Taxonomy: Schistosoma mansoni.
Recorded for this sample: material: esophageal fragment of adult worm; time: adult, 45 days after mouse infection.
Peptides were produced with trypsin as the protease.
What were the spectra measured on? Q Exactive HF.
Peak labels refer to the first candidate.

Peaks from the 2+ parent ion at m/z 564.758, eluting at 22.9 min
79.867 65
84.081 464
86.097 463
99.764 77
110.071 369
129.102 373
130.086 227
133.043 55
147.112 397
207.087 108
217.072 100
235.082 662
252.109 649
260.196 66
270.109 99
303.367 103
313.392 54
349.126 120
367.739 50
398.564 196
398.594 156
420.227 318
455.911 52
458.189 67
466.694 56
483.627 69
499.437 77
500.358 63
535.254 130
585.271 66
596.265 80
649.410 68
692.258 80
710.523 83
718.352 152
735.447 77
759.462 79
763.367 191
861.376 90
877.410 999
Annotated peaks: K-NH3 immonium (84.081) | L/I immonium (86.097) | H immonium (110.071) | y1-H2O (129.102) | y1-NH3 (130.086) | C(cam) immonium (133.043) | y1 (147.112) | b2-NH3 (235.082) | b2 (252.109) | y2 (260.196) | b3-NH3 (349.126) | y3 (420.227) | NVED internal (458.189) | y4 (535.254) | b6-NH3 (692.258) | y6 (763.367) | y7 (877.410)
Proposed peptide: NHNVEDC[+57.0215]LK
Match probability: 99%
Other candidates: none in contention
Modified residues: carbamidomethylation on C7 | Formula: C45H73N15O17S | Theoretical neutral mass: 1127.5030 Da | Intensity explained: 74% | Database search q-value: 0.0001 | Protein's organism: Schistosoma mansoni | Residues the ladder does not order: N1-H2, V4-E5